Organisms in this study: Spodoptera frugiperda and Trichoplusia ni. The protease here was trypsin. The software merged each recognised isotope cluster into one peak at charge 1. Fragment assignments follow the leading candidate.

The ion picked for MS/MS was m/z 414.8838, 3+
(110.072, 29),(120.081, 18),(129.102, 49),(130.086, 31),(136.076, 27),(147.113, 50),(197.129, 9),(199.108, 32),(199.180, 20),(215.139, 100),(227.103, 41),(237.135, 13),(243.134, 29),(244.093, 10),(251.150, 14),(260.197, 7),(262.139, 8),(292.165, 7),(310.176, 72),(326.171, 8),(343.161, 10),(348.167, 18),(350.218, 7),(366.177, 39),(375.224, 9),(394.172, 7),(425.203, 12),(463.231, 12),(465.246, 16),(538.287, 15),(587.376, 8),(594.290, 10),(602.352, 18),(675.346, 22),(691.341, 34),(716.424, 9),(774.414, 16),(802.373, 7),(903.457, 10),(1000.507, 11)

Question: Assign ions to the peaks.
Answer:
110.072,Imm-H
129.102,y1-H2O
130.086,y1-NH3
136.076,Imm-Y
147.113,y1
199.108,EP-CO internal
215.139,a2
227.103,EP internal
237.135,VH internal
243.134,b2
251.150,HL internal
292.165,y2-H2O
310.176,y2
326.171,PEV internal
348.167,EVH-H2O internal
350.218,VHL internal
366.177,EVH internal
425.203,y3
463.231,PEVH internal
465.246,VHLD internal
538.287,y4
675.346,y5
691.341,PEVHLD internal
774.414,y6
903.457,y7
1000.507,y8

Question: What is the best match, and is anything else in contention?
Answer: LEPEVHLDYK
Posterior probability: 99%

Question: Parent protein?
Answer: Interleukin enhancer-binding factor 2 homolog (LOC118278802, A0A9R0E6X0, Spodoptera frugiperda), residues 195 to 204; the same sequence is also encoded elsewhere (other genes: 1).